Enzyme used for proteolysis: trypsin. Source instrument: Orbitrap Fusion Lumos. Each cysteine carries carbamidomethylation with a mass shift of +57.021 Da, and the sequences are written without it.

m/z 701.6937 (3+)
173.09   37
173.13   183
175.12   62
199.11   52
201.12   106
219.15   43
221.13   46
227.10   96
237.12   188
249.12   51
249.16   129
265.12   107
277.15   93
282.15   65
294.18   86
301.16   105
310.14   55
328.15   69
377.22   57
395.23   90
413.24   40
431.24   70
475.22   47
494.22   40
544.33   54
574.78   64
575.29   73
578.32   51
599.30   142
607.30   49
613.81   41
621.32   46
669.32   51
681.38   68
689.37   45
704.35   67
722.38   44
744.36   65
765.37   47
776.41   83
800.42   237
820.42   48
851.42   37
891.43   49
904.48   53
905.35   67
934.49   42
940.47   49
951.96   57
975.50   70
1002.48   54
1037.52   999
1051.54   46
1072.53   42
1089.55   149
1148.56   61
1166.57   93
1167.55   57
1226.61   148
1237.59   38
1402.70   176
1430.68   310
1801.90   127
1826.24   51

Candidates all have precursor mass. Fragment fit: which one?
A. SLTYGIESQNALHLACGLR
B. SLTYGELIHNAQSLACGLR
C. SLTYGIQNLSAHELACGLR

Select B (SLTYGELIHNAQSLACGLR).

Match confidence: very strong
Peaks accounted for: 173.13 (a2), 175.12 (y1), 201.12 (b2), 613.81 (y11^2), 689.37 (y6), 776.41 (y7), 951.96 (y17^2), 975.50 (y9), 1072.53 (y10-17), 1089.55 (y10), 1226.61 (y11), 1801.90 (y16)
Likely co-fragmented peptide: IYEPPSLPETFVTYEPCVHLHFK/4 at m/z 701.60, with 277.15 (b2), 294.18 (y2), 431.24 (y3), 544.33 (y4), 681.38 (y5), 800.42 (b7), 940.47 (y7), 1166.57 (y9), 1430.68 (y11)